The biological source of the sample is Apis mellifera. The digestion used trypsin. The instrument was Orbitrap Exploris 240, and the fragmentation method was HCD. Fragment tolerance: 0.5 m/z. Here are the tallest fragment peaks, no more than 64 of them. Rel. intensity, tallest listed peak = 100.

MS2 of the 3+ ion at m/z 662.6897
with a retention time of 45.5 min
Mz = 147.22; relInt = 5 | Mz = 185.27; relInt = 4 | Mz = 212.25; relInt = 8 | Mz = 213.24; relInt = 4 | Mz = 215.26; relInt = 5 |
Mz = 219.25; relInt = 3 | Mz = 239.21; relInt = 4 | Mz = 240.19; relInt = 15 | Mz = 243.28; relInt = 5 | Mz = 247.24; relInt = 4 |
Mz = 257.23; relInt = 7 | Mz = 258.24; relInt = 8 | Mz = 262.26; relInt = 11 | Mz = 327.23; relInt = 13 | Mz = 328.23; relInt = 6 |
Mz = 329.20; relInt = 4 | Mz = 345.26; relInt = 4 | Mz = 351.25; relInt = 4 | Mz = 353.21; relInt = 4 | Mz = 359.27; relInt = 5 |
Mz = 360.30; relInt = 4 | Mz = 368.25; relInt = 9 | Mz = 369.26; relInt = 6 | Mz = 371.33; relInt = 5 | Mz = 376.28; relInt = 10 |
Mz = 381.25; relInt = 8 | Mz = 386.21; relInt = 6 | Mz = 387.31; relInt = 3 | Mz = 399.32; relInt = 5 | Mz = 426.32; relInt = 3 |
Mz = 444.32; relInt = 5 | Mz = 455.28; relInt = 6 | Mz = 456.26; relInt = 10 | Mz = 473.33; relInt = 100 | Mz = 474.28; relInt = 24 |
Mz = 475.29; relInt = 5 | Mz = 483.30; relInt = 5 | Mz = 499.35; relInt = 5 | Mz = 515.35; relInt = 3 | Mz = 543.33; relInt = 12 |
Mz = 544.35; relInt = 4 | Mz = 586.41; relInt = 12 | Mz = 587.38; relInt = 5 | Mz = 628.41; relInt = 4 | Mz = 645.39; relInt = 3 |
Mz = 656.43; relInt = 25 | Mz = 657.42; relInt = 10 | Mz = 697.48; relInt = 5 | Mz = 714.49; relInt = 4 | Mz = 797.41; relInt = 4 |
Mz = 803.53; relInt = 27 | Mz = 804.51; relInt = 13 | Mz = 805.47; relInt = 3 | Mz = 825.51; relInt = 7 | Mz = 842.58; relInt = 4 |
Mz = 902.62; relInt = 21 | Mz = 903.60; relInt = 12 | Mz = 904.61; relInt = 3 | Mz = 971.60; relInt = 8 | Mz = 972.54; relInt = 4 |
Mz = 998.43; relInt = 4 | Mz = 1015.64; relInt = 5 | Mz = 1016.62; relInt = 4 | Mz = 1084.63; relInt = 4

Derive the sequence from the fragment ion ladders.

Charge 3+ and m/z 662.6897 put the neutral mass of the precursor at 1985.047 Da.

y series, C-terminal end first, starting from the mass of water plus a proton (19.018):
y1 147.22: +128.20 = K/Q
y2 262.26: +115.04 = D
y3 376.28: +114.02 = N
y4 473.33: +97.05 = P
y5 586.41: +113.08 = L/I
y6 714.49: +128.08 = K/Q
y7 842.58: +128.09 = K/Q
y8 971.60: +129.02 = E
y9 1084.63: +113.03 = L/I
Whole peptide (MH+) minus the last y ion: 901.42 = an unresolved gap

b series, read from the N-terminus, beginning at a proton (1.007):
b2 258.24: +257.23 = a gap, perhaps A + W, or E + K/Q, or R + T
b(n) 444.32: +186.08 = a gap, perhaps W, or A + D, or E + G, or S + V
b(n) 543.33: +99.01 = V
b(n) 656.43: +113.10 = L/I
b(n) 803.53: +147.10 = F
b(n) 902.62: +99.09 = V
b(n) 1015.64: +113.02 = L/I

What the steps support is <257.23><186.08>VLFVLE(K/Q)(K/Q)LPND(K/Q); they leave the rest open. I and L are not distinguished.

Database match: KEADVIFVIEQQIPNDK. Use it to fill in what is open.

Gap 257.23 -> KE (257.138)
Gap 186.08 -> AD (186.064)
Peptide mass: 1985.047 Da (calculated).

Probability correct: 99%
Interpreted peaks: {"y1": 147.22, "y2": 262.26, "y3": 376.28, "y4": 473.33, "y5": 586.41, "y6": 714.49, "y7": 842.58, "y8": 971.60, "y9": 1084.63, "b2": 258.24, "b4": 444.32, "b5": 543.33, "b6": 656.43, "b7": 803.53, "b8": 902.62, "b9": 1015.64, "y3-NH3": 359.27, "y4-H2O": 455.28, "y4-NH3": 456.26, "y6-NH3": 697.48, "y7-NH3": 825.51, "b2-H2O": 240.19, "b4-H2O": 426.32, "y4 M+1": 474.28, "b5 M+1": 544.35, "y5 M+1": 587.38, "b6 M+1": 657.42, "b7 M+1": 804.51, "b8 M+1": 903.60, "y8 M+1": 972.54, "b9 M+1": 1016.62}